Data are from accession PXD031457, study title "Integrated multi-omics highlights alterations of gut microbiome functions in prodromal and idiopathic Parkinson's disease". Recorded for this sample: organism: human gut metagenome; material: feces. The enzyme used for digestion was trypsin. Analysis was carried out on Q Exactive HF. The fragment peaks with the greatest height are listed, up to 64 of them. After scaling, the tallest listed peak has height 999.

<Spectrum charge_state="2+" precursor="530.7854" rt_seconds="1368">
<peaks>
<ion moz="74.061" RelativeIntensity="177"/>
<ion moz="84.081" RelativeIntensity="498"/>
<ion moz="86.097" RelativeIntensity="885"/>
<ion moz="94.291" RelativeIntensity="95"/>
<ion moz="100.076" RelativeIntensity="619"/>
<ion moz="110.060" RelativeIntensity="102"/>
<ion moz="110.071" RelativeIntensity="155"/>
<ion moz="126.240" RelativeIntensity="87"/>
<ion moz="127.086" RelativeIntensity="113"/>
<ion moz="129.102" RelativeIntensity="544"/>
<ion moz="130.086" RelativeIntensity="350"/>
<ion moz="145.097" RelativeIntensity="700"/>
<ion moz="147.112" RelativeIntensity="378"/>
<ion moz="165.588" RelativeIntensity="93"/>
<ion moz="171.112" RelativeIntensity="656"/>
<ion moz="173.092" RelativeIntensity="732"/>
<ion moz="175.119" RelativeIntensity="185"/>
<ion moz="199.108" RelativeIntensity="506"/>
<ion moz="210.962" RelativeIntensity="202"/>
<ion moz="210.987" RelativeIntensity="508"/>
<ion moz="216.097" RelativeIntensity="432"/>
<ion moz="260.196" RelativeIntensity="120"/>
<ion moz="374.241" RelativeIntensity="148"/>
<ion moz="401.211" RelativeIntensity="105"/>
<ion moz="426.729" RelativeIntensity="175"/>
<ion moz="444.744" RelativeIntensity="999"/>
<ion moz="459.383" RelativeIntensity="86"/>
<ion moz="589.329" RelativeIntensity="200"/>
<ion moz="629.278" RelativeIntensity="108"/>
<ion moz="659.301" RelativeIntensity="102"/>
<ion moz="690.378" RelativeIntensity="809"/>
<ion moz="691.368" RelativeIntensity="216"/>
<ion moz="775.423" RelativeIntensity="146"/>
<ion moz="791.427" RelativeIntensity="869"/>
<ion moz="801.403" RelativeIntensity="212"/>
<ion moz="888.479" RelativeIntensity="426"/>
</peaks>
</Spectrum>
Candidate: ATPTTNTNLK
Confidence: very high, 99%
Competing matches: none
PTMs: none
Calculated mass: 1059.5560 Da
Mass error: +0.2 ppm
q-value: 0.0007
Stretches of unproven order: A1-T2, N6-T7
Peak labels:
ion	m/z
Imm-T	74.061
Imm-K-17	84.081
Imm-L/I	86.097
y1-18	129.102
y1-17	130.086
a2	145.097
y1	147.112
internal TP-28	171.112
b2	173.092
internal TP	199.108
internal TN	216.097
y2	260.196
y3	374.241
y8^2	444.744
y5	589.329
y6	690.378
y7	791.427
y8	888.479